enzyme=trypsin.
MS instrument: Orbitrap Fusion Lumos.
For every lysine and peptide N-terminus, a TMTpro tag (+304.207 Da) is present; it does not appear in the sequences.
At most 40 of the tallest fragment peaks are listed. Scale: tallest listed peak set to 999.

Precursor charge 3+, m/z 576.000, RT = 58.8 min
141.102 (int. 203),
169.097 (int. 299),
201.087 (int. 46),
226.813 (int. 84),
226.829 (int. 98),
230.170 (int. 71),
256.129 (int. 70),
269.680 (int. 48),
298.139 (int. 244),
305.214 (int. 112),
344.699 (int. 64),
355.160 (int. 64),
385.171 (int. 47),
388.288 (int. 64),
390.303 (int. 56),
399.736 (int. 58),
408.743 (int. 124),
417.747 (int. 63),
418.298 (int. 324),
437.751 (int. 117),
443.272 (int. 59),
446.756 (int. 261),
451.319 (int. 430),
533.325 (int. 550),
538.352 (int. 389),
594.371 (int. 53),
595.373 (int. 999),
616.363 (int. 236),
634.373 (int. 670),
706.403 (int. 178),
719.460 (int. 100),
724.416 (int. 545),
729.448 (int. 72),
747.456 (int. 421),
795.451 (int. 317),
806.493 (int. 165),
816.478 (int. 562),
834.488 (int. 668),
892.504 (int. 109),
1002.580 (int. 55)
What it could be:
  LN[+0.9840]TLSPAEGSK | secure, 99%
Mods: deamidation on N2
Backbone bonds with an ion: 10 of 10
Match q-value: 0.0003
Measured neutral mass: 1724.978 Da
Order not shown by the fragments: none
Peak annotations: PA-28 internal (141.102), PA internal (169.097), AE internal (201.087), SPA internal (256.129), y2(2+) (269.680), PAE internal (298.139), tag ion (305.214), PAEG internal (355.160), SPAE internal (385.171), a1 (390.303), b1 (418.298), y6-18(2+) (437.751), y6(2+) (446.756), y1 (451.319), b2 (533.325), y2 (538.352), y3 (595.373), b3-18 (616.363), b3 (634.373), y4-18 (706.403), a4 (719.460), y4 (724.416), b4-18 (729.448), b4 (747.456), y5 (795.451), a5 (806.493), b5-18 (816.478), b5 (834.488), y6 (892.504), b7 (1002.580)